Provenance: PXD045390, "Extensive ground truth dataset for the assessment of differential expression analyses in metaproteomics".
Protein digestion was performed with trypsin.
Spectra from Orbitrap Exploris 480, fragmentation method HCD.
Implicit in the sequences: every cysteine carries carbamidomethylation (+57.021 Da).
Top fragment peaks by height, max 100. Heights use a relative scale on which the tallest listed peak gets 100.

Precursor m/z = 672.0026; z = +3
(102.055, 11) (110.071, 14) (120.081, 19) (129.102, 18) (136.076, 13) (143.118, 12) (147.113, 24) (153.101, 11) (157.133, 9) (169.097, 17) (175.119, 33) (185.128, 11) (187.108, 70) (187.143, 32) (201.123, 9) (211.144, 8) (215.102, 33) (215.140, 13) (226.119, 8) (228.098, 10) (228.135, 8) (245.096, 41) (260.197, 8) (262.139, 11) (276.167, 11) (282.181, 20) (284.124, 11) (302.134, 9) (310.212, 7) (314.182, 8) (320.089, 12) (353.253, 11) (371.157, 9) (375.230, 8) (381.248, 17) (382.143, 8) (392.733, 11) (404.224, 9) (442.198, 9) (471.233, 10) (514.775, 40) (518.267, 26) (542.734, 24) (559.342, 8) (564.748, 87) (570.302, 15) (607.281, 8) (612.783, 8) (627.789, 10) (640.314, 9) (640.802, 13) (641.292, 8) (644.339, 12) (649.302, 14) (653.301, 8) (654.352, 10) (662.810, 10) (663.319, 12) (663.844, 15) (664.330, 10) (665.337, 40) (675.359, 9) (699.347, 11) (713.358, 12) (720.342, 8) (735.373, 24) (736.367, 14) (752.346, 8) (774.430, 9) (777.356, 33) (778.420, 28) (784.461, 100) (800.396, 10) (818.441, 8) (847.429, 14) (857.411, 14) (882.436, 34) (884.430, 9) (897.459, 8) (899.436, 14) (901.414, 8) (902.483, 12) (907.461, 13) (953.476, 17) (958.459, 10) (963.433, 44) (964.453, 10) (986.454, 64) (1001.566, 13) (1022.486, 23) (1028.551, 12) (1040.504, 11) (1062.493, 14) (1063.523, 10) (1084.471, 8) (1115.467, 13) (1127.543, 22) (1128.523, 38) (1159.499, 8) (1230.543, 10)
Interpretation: YAVHVETGEPM(ox)PQALLDK
ID confidence: near certain
PTMs: oxidation on M11; Error: -0.9 ppm; Intensity explained: 25%; Bond coverage: 11 of 17; Precursor neutral mass: 2012.986 Da; Order taken from the database: Y1-H4, P10-M11, P12-Q13, A14-L15
Identified fragments: 147.113 y1; 262.139 y2; 375.230 y3; 559.342 y5; 784.461 y7; 392.733 y7^2; 1028.551 y9; 514.775 y9^2; 471.233 b4; 570.302 b5; 699.347 b6; 800.396 b7; 857.411 b8; 986.454 b9; 1230.543 b11; 129.102 y1-H2O; 958.459 a9; 284.124 int. GEP; 102.055 E immonium; 110.071 H immonium; 136.076 Y immonium
Probably mixed in: DVSSAFAM(ox)EQIK, 2+, precursor 671.32. Ions: 215.102 b2; 260.197 y2; 302.134 b3; 664.330 y5; 735.373 y6; 882.436 y7; 953.476 y8; 1040.504 y9; 1127.543 y10